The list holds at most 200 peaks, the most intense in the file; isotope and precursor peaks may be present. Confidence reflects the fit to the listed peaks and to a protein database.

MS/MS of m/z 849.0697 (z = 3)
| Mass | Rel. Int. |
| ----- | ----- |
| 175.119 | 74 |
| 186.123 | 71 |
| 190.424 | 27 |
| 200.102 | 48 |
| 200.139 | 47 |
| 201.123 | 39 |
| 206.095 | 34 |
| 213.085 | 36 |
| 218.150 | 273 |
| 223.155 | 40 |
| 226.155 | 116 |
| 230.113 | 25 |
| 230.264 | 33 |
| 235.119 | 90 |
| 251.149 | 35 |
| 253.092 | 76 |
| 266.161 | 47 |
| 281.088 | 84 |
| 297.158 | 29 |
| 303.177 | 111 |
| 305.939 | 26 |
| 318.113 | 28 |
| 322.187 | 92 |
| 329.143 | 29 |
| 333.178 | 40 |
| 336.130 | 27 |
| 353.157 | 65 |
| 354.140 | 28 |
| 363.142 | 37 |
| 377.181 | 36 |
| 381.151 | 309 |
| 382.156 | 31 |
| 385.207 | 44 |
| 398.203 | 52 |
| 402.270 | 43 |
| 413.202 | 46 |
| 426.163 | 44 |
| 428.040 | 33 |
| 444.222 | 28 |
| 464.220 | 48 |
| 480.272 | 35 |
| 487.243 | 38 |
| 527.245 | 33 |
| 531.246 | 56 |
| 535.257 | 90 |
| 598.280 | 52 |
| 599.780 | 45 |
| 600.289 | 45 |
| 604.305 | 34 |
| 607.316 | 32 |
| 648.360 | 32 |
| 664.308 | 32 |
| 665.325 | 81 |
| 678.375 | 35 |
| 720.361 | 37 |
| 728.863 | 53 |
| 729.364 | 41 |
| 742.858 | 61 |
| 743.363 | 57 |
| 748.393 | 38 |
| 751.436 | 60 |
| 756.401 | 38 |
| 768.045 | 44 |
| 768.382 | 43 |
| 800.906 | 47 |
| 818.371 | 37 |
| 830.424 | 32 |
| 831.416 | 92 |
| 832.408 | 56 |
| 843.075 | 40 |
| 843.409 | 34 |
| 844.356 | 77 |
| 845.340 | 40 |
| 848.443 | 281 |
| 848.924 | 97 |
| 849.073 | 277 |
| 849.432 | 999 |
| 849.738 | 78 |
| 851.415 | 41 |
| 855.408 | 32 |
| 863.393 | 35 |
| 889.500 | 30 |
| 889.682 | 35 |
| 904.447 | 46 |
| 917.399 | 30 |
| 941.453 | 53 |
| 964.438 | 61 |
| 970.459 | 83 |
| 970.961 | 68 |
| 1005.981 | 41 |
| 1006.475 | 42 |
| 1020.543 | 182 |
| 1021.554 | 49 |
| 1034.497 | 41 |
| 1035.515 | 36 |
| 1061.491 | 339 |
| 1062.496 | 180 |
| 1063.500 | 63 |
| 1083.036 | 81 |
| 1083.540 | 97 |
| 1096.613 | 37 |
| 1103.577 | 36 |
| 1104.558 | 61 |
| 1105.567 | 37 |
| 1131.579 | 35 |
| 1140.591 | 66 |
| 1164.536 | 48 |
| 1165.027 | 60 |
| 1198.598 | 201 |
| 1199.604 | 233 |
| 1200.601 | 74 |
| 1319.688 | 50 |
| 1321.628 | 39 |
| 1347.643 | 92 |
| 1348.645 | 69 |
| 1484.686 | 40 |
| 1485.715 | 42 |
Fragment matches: {"1061.491": "y10", "381.151": "b3", "849.073": "p^3", "218.150": "y2", "1062.496": "y10 isotope", "1083.540": "y20^2 isotope", "1347.643": "b12", "535.257": "y5", "970.459": "y18^2", "665.325": "b12-18^2", "1083.036": "y20^2", "1348.645": "b12 isotope", "970.961": "y18^2 isotope", "353.157": "a3", "1063.500": "y10 2nd isotope", "742.858": "b13^2", "964.438": "y9", "1165.027": "b21^2 isotope", "743.363": "b13^2 isotope", "531.246": "y10^2", "941.453": "b17^2", "598.280": "PTAQEA internal", "398.203": "PTAQ internal", "464.220": "y4", "1164.536": "b21^2", "200.139": "y2-18", "413.202": "PDSL internal", "599.780": "y11^2", "1006.475": "b18^2 isotope", "1034.497": "y19^2", "1005.981": "b18^2", "333.178": "y3", "843.075": "p-18^3", "1484.686": "b13", "201.123": "y2-17", "818.371": "b7", "363.142": "b3-18", "1103.577": "a10", "1131.579": "b10", "863.393": "y8", "843.409": "p-18^3 isotope", "527.245": "PTAQE internal", "664.308": "y6", "855.408": "y16-18^2", "382.156": "b3 isotope", "329.143": "AQE internal", "354.140": "SEH internal", "318.113": "AMD internal", "336.130": "SEH-18 internal"}
Hits:
1. ADH[+57.0215]PKPDSLISEHPTAQEAMDAK	40%
2. [+57.0215]-ADHPKPDSLISEHPTAQEAMDAK	25%
3. AD[+57.0215]HPKPDSLISEHPTAQEAMDAK	5%
4. another sequence or form	30%
Neutral mass: 2544.187 Da

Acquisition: Sample: Escherichia coli. Proteins were proteolysed with trypsin. Recorded with HCD fragmentation (instrument: Q Exactive).